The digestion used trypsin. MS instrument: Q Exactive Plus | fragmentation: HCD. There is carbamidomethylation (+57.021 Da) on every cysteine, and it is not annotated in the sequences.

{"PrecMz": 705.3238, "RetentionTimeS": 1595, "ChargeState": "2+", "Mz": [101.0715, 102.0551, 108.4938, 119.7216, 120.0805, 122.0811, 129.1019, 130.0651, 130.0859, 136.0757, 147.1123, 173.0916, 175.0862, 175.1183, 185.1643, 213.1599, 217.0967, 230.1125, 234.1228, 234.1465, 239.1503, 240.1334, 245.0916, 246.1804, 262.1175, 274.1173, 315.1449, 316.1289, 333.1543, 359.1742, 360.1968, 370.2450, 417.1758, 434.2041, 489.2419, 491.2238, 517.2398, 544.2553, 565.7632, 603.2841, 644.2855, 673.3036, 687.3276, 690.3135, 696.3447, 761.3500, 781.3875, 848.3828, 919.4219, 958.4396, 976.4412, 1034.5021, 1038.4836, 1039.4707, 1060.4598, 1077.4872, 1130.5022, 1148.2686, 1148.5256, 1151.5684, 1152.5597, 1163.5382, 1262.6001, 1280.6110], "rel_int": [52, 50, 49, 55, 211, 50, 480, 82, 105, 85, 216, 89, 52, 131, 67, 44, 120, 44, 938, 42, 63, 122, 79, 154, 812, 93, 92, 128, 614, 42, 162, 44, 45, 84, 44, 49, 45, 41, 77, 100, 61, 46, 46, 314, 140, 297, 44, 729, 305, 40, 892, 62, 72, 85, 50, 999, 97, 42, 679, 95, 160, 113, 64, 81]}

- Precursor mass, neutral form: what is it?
  Evaluating 2 × (m/z − 1.00728) gives 1408.633 Da.

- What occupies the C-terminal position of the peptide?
  Arginine (R)

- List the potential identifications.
  NFATGASASNEGQR (confident, 99%)

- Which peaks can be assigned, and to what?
  * 1077.4872 = y11
* 234.1228 = a2
* 976.4412 = y10
* 262.1175 = b2
* 848.3828 = y8
* 1148.5256 = y12
* 333.1543 = b3
* 690.3135 = y6
* 919.4219 = y9
* 761.3500 = y7
* 120.0805 = imm F
* 360.1968 = y3
* 175.1183 = y1
* 316.1289 = b3-NH3
* 603.2841 = y5
* 315.1449 = b3-H2O
* 173.0916 = internal AT
* 434.2041 = b4
* 245.0916 = b2-NH3
* 565.7632 = y12-H2O++
* 101.0715 = imm Q
* 102.0551 = imm E
* 1060.4598 = y11-NH3
* 491.2238 = b5
* 417.1758 = b4-NH3
* 489.2419 = y4
* 230.1125 = internal ATG
* 544.2553 = b6-H2O

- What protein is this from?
  CUE domain-containing protein (AXG93_1420s1070, A0A176VWQ8), residues 911 to 924.

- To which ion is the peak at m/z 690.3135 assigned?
  m/z 690.3135 = y6; the last 6 residues (SNEGQR), charge 1+.

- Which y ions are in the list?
  y1, y3, y4, y5, y6, y7, y8, y9, y10, y11 and y12.